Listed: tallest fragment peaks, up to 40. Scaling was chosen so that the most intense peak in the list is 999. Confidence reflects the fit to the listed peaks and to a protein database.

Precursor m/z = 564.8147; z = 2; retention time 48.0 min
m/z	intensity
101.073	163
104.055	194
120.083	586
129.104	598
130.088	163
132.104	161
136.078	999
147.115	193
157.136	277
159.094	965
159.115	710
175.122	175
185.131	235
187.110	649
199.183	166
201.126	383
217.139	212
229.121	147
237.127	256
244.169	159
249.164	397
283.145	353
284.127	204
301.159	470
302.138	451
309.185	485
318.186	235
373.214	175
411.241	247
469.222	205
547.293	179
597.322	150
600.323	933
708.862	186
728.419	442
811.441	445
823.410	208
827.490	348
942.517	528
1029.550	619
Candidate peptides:
1) VSDVKPGQWL (confidence 0.70)
2) VSDVKPGQWI (confidence 0.30)
Leucine and isoleucine cannot be told apart here.
Precursor neutral mass: 1127.615 Da
What each peak is for the first candidate: y1 132.104, y2 318.186, y5 600.323, y6 728.419, y7 827.490, y8 942.517, y9 1029.550, b2 187.110, b3 302.138, b8 811.441, b3-H2O 284.127, a2 159.115, int. PGQ 283.145, int. KPGQ 411.241, Q immonium 101.073, W immonium 159.094

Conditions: The protease used was trypsin. Tandem mass spectra were obtained on Q Exactive HF-X by means of HCD fragmentation.